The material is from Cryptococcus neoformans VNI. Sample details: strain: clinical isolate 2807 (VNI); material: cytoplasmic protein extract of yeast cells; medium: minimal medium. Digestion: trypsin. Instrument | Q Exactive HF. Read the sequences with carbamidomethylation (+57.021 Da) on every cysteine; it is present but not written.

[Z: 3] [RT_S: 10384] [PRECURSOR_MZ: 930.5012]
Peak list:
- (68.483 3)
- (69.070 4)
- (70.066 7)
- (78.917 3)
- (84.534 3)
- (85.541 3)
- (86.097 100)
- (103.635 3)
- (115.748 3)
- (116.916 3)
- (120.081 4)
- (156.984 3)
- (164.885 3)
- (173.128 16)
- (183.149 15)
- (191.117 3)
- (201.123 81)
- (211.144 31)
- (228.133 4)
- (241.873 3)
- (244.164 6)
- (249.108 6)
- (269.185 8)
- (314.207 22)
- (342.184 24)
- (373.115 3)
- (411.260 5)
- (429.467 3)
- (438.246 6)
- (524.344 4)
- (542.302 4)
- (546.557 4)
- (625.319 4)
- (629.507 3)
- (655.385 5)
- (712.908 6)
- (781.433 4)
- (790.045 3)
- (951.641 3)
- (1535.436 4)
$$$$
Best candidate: SLIPIMPWGSSIINNASINPFVGHPK [90%]
Modifications: none; Formula: C129H201N33O34S; Calculated mass: 2788.4734 Da; Precursor mass error: +3.0 ppm; Explained intensity: 81%; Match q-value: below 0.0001; Precursor neutral mass: 2788.482 Da; Order not shown by the fragments: S1-L2, P7-N19, P20-V22, P25-K26
Labelled peaks: 70.07 [P immonium], 86.10 [L/I immonium], 120.08 [F immonium], 173.13 [a2], 183.15 [internal-IP-CO], 191.12 [y3^2+], 201.12 [b2], 211.14 [internal-IP], 228.13 [internal-IN], 244.16 [y2], 314.21 [b3], 342.18 [internal-PIM], 411.26 [b4], 438.25 [y4], 524.34 [b5], 625.32 [internal-PIMPW], 655.39 [b6], 781.43 [y7]